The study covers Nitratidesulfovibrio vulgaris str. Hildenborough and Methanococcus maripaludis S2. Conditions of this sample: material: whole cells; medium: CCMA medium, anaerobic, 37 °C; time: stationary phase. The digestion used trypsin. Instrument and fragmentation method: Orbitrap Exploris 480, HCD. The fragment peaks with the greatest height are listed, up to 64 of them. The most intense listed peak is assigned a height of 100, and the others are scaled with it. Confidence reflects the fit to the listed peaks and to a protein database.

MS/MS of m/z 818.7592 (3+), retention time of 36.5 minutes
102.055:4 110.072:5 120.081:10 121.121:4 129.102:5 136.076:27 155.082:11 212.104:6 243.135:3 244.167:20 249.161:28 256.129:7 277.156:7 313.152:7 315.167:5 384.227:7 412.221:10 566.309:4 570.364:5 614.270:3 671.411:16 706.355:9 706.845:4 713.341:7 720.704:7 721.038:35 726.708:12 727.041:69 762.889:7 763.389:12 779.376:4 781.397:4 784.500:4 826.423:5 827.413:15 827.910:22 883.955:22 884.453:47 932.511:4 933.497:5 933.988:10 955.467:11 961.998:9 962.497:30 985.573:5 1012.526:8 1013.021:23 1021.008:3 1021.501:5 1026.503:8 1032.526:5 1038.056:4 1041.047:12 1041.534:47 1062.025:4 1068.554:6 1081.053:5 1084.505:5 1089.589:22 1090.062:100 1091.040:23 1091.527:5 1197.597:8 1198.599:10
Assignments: 566.309 is y4, 1084.505 is y8, 706.355 is y11^2 +NGR, 762.889 is y12^2 +I, 827.413 is y13^2 +E, 883.955 is y14^2 +I, 933.497 is y15^2 +V, 961.998 is y16^2 +G, 1012.526 is y17^2 +T, 1041.047 is y18^2 +G, 726.708 is y19^3 +P, 277.156 is b2 +LY, 1032.526 is y18-NH3^2, 1081.053 is y19-NH3^2, 1197.597 is b12-NH3, 249.161 is a2, 256.129 is internal-PGT, 313.152 is internal-PGTG, 315.167 is internal-GTGV, 412.221 is internal-PGTGV, 102.055 is E immonium, 120.081 is F immonium, 136.076 is Y immonium, 763.389 is y12^2+i, 827.910 is y13^2+i, 884.453 is y14^2+i, 1198.599 is b12-NH3+i
Likeliest peptide: LYPGTGVIEINGRPYEEFFPR
ID confidence: near certain
Also possible: none found
Mods: none
Molecular formula: C115H168N28O32
Monoisotopic mass: 2453.2379 Da
Share of listed intensity explained: 38%
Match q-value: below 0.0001
Neutral mass: 2453.256 Da